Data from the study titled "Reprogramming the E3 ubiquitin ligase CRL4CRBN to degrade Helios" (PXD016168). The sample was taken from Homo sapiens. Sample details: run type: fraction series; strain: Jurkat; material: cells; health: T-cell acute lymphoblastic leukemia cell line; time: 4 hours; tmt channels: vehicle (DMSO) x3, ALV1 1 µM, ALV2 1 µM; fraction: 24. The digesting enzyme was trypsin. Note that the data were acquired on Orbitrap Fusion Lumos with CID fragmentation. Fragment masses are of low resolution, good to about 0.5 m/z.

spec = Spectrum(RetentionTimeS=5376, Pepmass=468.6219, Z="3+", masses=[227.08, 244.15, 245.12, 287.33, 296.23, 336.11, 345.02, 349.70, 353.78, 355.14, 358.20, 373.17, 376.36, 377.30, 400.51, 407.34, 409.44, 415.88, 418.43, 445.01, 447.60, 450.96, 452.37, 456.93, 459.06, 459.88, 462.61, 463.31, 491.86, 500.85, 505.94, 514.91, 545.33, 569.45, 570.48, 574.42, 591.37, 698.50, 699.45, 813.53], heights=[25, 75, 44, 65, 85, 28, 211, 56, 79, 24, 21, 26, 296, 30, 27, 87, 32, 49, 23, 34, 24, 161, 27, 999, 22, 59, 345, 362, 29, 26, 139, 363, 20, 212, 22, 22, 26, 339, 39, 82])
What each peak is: 296.23 y3++, 353.78 y4++, 376.36 y1, 377.30 y1 iso1, 407.34 b5++, 418.43 y5++, 462.61 p-H2O+++, 463.31 y2, 505.94 b7-H2O++, 514.91 b7++, 569.45 b3, 570.48 b3 iso1, 591.37 y3, 698.50 b4, 699.45 b4 iso1, 813.53 b5
Best match: (tmt)-ILLEDQSK(tmt) [0.99]
Molecular formula: C57[13C]8H112N12[15N]2O19; Calculated mass: 1402.8437 Da; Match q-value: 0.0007; Residues whose order the peaks leave open: I1-L3